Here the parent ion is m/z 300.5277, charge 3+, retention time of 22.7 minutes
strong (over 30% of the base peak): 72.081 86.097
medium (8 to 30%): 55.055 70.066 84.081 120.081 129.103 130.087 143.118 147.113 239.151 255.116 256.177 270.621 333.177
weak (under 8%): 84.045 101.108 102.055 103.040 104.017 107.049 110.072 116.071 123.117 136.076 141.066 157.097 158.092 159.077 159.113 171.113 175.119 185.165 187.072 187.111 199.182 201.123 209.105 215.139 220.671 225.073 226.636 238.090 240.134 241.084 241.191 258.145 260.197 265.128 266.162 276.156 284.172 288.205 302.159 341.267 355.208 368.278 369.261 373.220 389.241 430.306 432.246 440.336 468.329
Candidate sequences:
* VRIVVGEK, 0.99
PTMs: none
Elemental formula: C40H74N12O11
Precursor mass error: +1.4 ppm
Share of listed intensity explained: 63%
Bonds covered: 6 of 7
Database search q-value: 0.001
Order taken from the database: V1-R2
Fragment annotation: 72.081 imm. V, 84.045 imm. E-H2O, 84.081 imm. K-NH3, 86.097 imm. L/I, 101.108 imm. K, 102.055 imm. E, 129.103 y1-H2O, 130.087 y1-NH3, 147.113 y1, 157.097 internal VG, 159.077 internal GE-CO, 187.072 internal GE, 239.151 b2-NH3, 256.177 b2, 258.145 y2-H2O, 266.162 y5++, 276.156 y2, 333.177 y3, 341.267 a3, 369.261 b3, 432.246 y4, 440.336 a4, 468.329 b4

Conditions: Source organism: Arabidopsis thaliana. Heat-stable protein fraction (95 °C, 10 min); filter-aided urea digestion with trypsin/Lys-C; C18 desalting; nanoLC on a PepMap C18 25 cm column with a 120 min gradient; Q Exactive HF, data-dependent top-10 positive-mode acquisition. The sample: strain: Col-0; genotype: wild type; extract: heat-stable protein fraction. The digest was prepared with trypsin. The fragmentation method was HCD, and the measurements were made on Q Exactive HF.